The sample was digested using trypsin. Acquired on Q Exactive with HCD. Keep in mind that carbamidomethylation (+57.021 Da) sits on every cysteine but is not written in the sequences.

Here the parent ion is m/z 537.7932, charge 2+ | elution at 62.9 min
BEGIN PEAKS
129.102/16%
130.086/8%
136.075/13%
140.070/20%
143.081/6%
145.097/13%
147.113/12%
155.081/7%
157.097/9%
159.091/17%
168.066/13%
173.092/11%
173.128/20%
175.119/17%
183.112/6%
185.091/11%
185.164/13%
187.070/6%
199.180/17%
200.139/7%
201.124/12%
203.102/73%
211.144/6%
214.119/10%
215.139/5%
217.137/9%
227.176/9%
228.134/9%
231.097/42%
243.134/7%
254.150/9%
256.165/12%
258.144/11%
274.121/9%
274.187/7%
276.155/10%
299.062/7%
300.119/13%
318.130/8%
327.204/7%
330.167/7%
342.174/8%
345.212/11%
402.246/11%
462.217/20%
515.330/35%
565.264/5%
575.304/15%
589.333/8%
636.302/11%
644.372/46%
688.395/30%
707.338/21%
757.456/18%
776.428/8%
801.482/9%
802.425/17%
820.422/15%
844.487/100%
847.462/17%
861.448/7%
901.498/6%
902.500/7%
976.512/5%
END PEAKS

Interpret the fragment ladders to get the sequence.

The 2+ precursor at m/z 537.7932 corresponds to a neutral mass of 1073.572 Da.

Series: y; read from: C-terminus; start: water plus a proton (19.018):
y1 175.119: +156.101 = R
y2 274.187: +99.068 = V
y3 402.246: +128.059 = Q
y4 515.330: +113.084 = L/I
y5 644.372: +129.042 = E
y6 757.456: +113.084 = L/I
y7 844.487: +87.031 = S
Gap from the last y ion to MH+: 230.09 = a gap that could be E + T, or M + V

Reading from the N-terminal end, the b series starts at a proton (1.007):
b2 231.097: +230.090 = a gap that could be E + T, or M + V
b3 318.130: +87.033 = S

Putting the steps together: <230.090>SLELQVR. This is not a full sequence. Any L could be I.

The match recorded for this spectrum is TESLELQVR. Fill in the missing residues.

230.090 = TE (calculated 230.090)
Its calculated mass is 1073.572 Da, and the precursor gives 1073.572.

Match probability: 99%
Identified fragments:
175.119: y1
203.102: a2
231.097: b2
274.187: y2
300.119: b3-H2O
318.130: b3
330.167: int ESL
402.246: y3
515.330: y4
644.372: y5
757.456: y6
844.487: y7